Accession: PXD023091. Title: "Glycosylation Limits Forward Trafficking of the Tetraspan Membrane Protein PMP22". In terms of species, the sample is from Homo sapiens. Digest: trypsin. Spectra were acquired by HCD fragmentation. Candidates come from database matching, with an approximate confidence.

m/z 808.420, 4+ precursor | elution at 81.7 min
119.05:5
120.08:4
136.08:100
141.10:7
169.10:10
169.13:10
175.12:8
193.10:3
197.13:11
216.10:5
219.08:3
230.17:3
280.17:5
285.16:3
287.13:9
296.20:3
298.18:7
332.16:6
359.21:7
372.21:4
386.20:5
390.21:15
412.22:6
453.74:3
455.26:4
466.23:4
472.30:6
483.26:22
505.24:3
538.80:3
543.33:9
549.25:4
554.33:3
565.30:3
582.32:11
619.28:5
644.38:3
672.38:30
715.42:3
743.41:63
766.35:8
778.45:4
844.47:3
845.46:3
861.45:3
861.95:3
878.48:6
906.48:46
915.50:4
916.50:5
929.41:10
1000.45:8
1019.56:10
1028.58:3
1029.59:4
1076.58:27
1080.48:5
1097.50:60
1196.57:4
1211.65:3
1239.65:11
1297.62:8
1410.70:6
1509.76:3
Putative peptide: [TMT6plex]-EIAEAYLGYPVTNAVITVPAYFNDSQR - 99%
Modifications: a TMT 6/10/11-plex tag on the N-terminus; Bond coverage: 21 of 26; Protein match: Heat shock 70 kDa protein 1A (HSPA1A, P0DMV8); Residues: 129-155
Peak labels: 175.12 y1; 390.21 y3; 505.24 y4; 619.28 y5; 766.35 y6; 929.41 y7; 1000.45 y8; 1097.50 y9; 549.25 y9^2; 1196.57 y10; 1297.62 y11; 1410.70 y12; 1509.76 y13; 359.21 b1; 472.30 b2; 543.33 b3; 672.38 b4; 743.41 b5; 906.48 b6; 1019.56 b7; 1076.58 b8; 1239.65 b9; 1080.48 y9-NH3; 644.38 a4; 715.42 a5; 878.48 a6; 1211.65 a9; 141.10 internal PA-CO; 169.10 internal PA; 169.13 internal PV-CO; 197.13 internal PV; 216.10 internal TN; 280.17 internal PVT-H2O; 285.16 internal NAV; 287.13 internal TNA; 298.18 internal PVT; 332.16 internal PAY; 386.20 internal VTNA; 412.22 internal PVTN; 483.26 internal PVTNA; 582.32 internal PVTNAV; 120.08 imm. F; 136.08 imm. Y; 230.17 cleaved tag